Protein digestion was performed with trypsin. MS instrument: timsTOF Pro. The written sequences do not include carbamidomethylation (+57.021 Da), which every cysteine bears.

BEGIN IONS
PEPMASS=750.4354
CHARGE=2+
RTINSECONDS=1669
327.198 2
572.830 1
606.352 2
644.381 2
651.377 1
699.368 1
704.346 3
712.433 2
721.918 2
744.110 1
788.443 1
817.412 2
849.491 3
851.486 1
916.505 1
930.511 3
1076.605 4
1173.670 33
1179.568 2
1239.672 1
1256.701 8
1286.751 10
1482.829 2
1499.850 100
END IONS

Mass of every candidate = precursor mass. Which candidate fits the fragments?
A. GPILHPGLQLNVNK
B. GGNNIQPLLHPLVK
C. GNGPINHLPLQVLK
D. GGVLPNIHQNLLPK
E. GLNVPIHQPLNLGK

D; GGVLPNIHQNLLPK.

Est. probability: 99%
Peak labels:
327.20: b4
651.38: b7
704.35: int PNIHQN
712.43: y6
721.92: y13(2+)
788.44: b8
849.49: y7
916.51: b9
1076.61: y9
1173.67: y10
1239.67: b12-NH3
1256.70: b12
1286.75: y11